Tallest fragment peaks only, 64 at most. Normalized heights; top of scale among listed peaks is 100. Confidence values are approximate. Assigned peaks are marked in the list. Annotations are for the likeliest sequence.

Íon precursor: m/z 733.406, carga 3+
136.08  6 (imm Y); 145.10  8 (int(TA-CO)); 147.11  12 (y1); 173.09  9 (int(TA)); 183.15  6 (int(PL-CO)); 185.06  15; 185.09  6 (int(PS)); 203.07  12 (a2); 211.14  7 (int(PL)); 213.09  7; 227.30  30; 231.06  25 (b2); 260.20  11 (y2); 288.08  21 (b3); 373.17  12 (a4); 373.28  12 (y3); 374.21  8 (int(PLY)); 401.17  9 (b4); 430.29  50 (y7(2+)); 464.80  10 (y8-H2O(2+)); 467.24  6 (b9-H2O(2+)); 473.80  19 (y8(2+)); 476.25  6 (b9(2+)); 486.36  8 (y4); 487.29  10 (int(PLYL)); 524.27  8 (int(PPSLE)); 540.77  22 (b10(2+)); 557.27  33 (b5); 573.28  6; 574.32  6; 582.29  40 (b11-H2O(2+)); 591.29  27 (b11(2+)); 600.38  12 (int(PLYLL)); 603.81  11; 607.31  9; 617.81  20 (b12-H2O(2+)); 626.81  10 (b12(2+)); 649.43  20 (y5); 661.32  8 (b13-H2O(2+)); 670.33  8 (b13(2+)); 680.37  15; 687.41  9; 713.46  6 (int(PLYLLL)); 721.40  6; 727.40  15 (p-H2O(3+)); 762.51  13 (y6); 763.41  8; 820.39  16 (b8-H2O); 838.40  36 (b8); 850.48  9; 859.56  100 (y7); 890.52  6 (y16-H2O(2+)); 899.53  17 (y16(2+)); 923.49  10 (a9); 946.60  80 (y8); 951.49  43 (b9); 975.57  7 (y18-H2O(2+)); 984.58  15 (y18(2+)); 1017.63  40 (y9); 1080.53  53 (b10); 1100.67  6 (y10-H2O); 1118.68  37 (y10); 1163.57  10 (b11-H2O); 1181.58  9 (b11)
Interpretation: DN[+0.9840]GIRPPSLETASPLYLLLK
P(correct): 98%
Other contenders: none close
Modified residues: deamidation on N2; Molecular formula: C100H164N24O31; Monoisotopic mass: 2197.1994 Da; Intensity explained: 88%; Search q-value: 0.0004; Observed mass: 2197.196 Da; Order not shown by the fragments: D1-N2, P6-S8

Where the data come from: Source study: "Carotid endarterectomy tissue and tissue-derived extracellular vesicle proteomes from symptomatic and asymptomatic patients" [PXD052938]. Sample origin: Homo sapiens. Digestion: trypsin. Spectra were acquired by HCD fragmentation; the instrument was Orbitrap Exploris 480.